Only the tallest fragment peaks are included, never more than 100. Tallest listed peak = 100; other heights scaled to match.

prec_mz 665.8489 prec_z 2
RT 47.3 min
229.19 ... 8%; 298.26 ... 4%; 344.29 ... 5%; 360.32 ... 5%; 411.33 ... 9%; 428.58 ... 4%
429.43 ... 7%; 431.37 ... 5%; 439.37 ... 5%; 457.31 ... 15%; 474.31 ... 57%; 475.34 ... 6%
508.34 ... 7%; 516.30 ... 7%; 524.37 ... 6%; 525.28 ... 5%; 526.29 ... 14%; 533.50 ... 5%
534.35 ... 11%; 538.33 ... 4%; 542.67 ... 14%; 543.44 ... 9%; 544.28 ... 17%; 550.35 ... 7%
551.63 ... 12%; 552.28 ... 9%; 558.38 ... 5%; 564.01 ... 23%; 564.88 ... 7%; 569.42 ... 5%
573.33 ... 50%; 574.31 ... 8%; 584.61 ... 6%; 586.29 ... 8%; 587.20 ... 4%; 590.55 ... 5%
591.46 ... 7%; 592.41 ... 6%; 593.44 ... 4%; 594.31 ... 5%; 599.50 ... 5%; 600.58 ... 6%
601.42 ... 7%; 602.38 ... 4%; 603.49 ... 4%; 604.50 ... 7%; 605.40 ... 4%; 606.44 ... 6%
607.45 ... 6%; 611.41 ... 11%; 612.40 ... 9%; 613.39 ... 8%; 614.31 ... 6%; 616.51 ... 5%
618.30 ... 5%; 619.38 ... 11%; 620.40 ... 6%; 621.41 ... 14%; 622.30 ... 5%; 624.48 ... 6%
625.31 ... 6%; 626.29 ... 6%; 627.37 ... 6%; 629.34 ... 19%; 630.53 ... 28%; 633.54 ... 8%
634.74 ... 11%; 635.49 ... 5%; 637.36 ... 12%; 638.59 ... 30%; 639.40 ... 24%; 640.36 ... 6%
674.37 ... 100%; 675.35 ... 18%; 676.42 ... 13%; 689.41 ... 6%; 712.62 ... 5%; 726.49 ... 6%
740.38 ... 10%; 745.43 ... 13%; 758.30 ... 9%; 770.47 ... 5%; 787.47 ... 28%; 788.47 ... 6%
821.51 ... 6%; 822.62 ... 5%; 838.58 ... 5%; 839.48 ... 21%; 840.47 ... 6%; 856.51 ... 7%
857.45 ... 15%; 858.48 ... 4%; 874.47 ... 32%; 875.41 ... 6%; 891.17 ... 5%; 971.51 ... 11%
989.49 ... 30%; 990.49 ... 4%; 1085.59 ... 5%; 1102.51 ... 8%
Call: LDIDSLTVNNAR
Certainty: 99%
Not ruled out: none found
Mods: none
Share of listed intensity explained: 49%
Cleavages seen: 8 of 11
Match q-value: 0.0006
From protein: AsmA domain-containing protein (PP_0287, Q88R47)
Residues: 167-178
Observed mass: 1329.683 Da
Residues whose order the peaks leave open: L1-D2, N10-R12
Peak identities: [(360.32, "y3"), (474.31, "y4"), (573.33, "y5"), (674.37, "y6"), (787.47, "y7"), (874.47, "y8"), (989.49, "y9"), (1102.51, "y10"), (552.28, "y10 2+"), (457.31, "b4"), (544.28, "b5"), (758.30, "b7"), (857.45, "b8"), (971.51, "b9"), (770.47, "y7-NH3"), (856.51, "y8-H2O"), (526.29, "b5-H2O"), (740.38, "b7-H2O"), (839.48, "b8-H2O"), (516.30, "a5"), (629.34, "a6"), (475.34, "y4 iso1"), (574.31, "y5 iso1"), (675.35, "y6 iso1"), (788.47, "y7 iso1"), (840.47, "b8-H2O iso1"), (858.48, "b8 iso1"), (875.41, "y8 iso1"), (990.49, "y9 iso1")]

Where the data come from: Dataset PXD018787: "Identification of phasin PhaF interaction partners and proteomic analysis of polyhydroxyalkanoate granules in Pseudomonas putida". organism=Pseudomonas putida KT2440. The sample: strain: KT2440; material: PHA granules; medium: M63 nitrogen-limited minimal medium with 15 mM sodium octanoate; time: 24 hours; extract: sucrose gradient granule isolation. Protease for the digest: trypsin. Instrument: LTQ Orbitrap Velos, CID. Low-resolution MS/MS; allow 0.5 m/z on fragment masses.